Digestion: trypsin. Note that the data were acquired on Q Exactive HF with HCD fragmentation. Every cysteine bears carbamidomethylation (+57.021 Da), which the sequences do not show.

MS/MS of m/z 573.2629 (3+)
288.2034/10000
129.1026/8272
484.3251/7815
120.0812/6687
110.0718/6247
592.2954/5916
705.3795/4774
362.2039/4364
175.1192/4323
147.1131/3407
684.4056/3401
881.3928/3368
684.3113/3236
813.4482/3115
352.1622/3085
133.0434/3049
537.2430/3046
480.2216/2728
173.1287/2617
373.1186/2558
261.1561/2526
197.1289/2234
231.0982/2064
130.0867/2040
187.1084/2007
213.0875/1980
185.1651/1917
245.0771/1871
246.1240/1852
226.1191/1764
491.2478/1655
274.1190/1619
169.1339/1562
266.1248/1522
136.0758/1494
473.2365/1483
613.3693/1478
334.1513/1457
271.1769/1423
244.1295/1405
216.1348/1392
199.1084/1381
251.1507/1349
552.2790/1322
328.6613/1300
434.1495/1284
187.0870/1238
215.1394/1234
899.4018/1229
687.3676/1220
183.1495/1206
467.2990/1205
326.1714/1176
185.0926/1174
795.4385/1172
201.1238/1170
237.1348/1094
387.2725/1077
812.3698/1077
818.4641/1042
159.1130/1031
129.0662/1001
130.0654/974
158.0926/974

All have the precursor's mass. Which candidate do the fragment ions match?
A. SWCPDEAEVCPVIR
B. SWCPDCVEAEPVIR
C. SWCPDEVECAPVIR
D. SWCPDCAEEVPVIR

Candidate B, SWCPDCVEAEPVIR. Matched b and y ions by option: 6 for A, 9 for B, 6 for C and 6 for D.

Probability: 99%
Peak annotations: 175.1192 y(1); 288.2034 y(2); 387.2725 y(3); 484.3251 y(4); 613.3693 y(5); 684.4056 y(6); 813.4482 y(7); 274.1190 b(2); 434.1495 b(3); 158.0926 y(1)-NH3; 271.1769 y(2)-NH3; 467.2990 y(4)-NH3; 795.4385 y(7)-H2O; 246.1240 a(2); 326.1714 EPV internal; 373.1186 CPD internal; 133.0434 imm C(cam)
Probable co-eluting peptide: DVHQGFQSLLTETNK (3+), giving 147.1131 y(1); 261.1561 y(2); 352.1622 b(3); 362.2039 y(3); 480.2216 b(4); 491.2478 y(4); 537.2430 b(5); 592.2954 y(5); 684.3113 b(6); 705.3795 y(6); 812.3698 b(7); 818.4641 y(7); 899.4018 b(8)